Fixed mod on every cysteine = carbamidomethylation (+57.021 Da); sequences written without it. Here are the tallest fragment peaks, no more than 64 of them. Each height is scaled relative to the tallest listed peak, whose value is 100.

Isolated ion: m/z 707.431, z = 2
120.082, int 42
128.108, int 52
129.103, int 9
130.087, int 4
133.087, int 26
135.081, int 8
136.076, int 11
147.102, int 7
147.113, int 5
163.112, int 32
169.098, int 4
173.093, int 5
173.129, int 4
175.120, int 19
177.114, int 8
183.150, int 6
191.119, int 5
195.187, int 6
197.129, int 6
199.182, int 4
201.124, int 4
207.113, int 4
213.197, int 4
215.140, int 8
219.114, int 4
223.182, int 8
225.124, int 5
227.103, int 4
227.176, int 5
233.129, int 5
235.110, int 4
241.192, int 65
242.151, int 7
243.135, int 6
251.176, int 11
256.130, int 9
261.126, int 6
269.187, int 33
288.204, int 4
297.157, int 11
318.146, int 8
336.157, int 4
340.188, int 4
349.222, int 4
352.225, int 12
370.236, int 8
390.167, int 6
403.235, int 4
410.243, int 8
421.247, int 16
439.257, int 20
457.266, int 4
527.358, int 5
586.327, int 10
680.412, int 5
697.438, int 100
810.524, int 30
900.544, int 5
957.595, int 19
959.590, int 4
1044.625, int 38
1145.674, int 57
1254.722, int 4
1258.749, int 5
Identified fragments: 120.08 F immonium, 128.11 a1, 169.10 internal-PA, 175.12 y1, 197.13 internal-LT-H2O, 199.18 internal-LL-CO, 207.11 internal-SF-CO, 215.14 internal-LT, 227.18 internal-LL, 235.11 internal-SF, 241.19 a2, 242.15 internal-QL, 251.18 b2-H2O, 269.19 b2, 288.20 y2, 297.16 internal-PAQ, 318.15 internal-TSF-H2O, 336.16 internal-TSF, 349.22 y6 2+, 352.23 b3-H2O, 370.24 b3, 410.24 internal-LPAQ, 439.26 b4-H2O, 457.27 b4, 586.33 b5-H2O, 680.41 y6-NH3, 697.44 y6, 810.52 y7, 957.60 y8, 1044.63 y9, 1145.67 y10, 1258.75 y11
Suggested sequence: (+42.01)-LLTSFLPAQLLR [likely, 80%]; alternatively anything else [long shot, 20%]

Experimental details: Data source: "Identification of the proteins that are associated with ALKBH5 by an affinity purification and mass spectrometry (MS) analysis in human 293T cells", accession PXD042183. Source organism: Homo sapiens. The sample: strain: HEK293T; material: nuclear extract; genotype: overexpression of HA-tagged ALKBH5; treatment: anti-HA affinity purification (bait HA-ALKBH5); medium: DMEM with 10% fetal bovine serum; extract: anti-HA immunoprecipitate, in-gel. Proteins were cut into peptides with trypsin. Mass spectrometer: Q Exactive. Fragmentation method: HCD.